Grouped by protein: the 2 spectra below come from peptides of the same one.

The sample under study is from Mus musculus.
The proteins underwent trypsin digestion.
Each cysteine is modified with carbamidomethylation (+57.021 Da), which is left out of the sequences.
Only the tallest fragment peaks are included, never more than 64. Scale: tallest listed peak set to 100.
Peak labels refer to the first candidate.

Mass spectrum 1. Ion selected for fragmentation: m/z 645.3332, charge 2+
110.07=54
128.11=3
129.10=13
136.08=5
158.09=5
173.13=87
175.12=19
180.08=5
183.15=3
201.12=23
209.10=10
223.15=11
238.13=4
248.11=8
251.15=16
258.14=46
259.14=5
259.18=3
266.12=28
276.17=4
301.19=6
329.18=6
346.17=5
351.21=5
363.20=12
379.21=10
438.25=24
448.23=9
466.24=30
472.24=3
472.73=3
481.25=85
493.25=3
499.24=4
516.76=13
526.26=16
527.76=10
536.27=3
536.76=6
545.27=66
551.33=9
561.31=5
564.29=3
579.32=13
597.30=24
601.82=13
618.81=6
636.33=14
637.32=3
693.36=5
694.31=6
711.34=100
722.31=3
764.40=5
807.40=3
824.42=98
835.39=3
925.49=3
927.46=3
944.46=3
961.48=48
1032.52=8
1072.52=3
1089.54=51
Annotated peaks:
Imm-H: 110.07
Imm-Y: 136.08
y(1)-17: 158.09
a(2): 173.13
y(1): 175.12
b(2): 201.12
int. AH: 209.10
int. HL-28: 223.15
int. HL: 251.15
b(3): 258.14
y(2)-17: 259.14
int. GAH: 266.12
y(2): 276.17
a(4): 301.19
b(4): 329.18
y(3)-17: 346.17
y(3): 363.20
int. IGAH: 379.21
a(5): 438.25
b(5)-18: 448.23
b(5): 466.24
y(8)-18^2+: 472.24
y(8)-17^2+: 472.73
y(8)^2+: 481.25
b(10)-17^2+: 499.24
y(9)^2+: 516.76
y(4): 526.26
y(10)-18^2+: 536.27
y(10)-17^2+: 536.76
y(10)^2+: 545.27
a(6): 551.33
b(6)-18: 561.31
b(6): 579.32
y(5): 597.30
y(11)^2+: 601.82
prec-18^2+: 636.33
b(7): 693.36
y(6)-17: 694.31
y(6): 711.34
b(8): 764.40
y(7)-17: 807.40
y(7): 824.42
y(8)-17: 944.46
y(8): 961.48
y(9): 1032.52
y(10)-17: 1072.52
y(10): 1089.54
Candidates, best first:
  SIGAHLNAYSTR 99%

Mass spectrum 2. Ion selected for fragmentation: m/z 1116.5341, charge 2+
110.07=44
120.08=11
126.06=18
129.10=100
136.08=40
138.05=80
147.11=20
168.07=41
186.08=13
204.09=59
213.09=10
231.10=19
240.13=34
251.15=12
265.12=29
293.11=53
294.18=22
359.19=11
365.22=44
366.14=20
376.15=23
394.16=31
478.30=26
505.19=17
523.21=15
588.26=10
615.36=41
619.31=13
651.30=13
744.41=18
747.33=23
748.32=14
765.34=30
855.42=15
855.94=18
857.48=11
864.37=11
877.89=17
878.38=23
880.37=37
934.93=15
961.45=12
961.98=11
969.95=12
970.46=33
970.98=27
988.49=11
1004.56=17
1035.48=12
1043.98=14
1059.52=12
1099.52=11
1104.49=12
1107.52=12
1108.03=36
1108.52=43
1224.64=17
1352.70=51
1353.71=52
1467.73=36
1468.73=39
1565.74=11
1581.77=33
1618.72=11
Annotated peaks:
Imm-H: 110.07
Imm-F: 120.08
y(1)-18: 129.10
Imm-Y: 136.08
y(1): 147.11
int. ET-18: 213.09
int. ET: 231.10
int. HL: 251.15
a(2): 265.12
b(2): 293.11
y(2): 294.18
int. TEK: 359.19
y(3): 365.22
b(3)-18: 376.15
b(3): 394.16
y(4): 478.30
b(4)-18: 505.19
b(4): 523.21
y(5): 615.36
b(5): 651.30
y(6): 744.41
b(6)-18: 747.33
b(6)-17: 748.32
b(6): 765.34
y(7): 857.48
b(15)^2+: 877.89
b(15)^2+ 13C: 878.38
b(7): 880.37
y(17)-17^2+: 961.98
b(17)^2+: 969.95
y(8): 1004.56
prec-18^2+: 1107.52
prec-17^2+: 1108.03
y(10): 1224.64
y(12): 1352.70
y(12) 13C: 1353.71
y(13): 1467.73
y(13) 13C: 1468.73
y(14): 1581.77
Candidates, best first:
  YETEKNN[+0.9840]GAGYFLEHLAFK 99%

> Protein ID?
Cytochrome b-c1 complex subunit 1, mitochondrial (Uqcrc1, Q9CZ13).

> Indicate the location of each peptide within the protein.
YETEKNNGAGYFLEHLAFK (81-99), SIGAHLNAYSTR (115-126).

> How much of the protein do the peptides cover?
They account for 31 of the protein's 480 residues (6%).